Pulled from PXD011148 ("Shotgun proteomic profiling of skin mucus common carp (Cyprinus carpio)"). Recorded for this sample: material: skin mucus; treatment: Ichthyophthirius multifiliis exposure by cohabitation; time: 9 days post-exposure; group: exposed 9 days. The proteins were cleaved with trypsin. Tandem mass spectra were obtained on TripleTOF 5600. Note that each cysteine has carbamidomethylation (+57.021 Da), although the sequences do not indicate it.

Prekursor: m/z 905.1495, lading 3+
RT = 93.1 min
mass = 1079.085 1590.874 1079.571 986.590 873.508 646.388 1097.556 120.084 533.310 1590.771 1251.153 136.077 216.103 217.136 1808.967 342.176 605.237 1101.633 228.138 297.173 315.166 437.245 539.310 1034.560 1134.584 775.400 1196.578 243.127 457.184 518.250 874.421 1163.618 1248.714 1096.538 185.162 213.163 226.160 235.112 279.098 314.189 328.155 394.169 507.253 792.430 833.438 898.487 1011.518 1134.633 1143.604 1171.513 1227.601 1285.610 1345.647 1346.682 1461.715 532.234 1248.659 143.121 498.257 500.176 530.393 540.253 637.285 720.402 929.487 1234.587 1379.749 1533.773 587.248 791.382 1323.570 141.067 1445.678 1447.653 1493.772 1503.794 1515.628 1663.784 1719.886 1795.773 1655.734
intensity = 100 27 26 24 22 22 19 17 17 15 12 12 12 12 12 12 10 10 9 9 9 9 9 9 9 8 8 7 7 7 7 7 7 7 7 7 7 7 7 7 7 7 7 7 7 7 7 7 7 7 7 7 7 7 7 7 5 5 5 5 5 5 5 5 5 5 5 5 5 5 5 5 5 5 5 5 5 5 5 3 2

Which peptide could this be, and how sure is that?
IVSQEPPFPKPNMFDINILSGTIR, probability 0.99

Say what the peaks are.
ion	m/z
y19^2	1079.085
y9	986.590
y8	873.508
y6	646.388
Imm-F	120.084
y5	533.310
y22^2	1251.153
PNMFD internal	605.237
y10	1101.633
VSQ internal	315.166
b20^2	1134.584
y11	1248.714
a2	185.162
b2	213.163
y20^2	1143.604
y12	1379.749
y13	1493.772

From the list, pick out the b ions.
b2 and b20.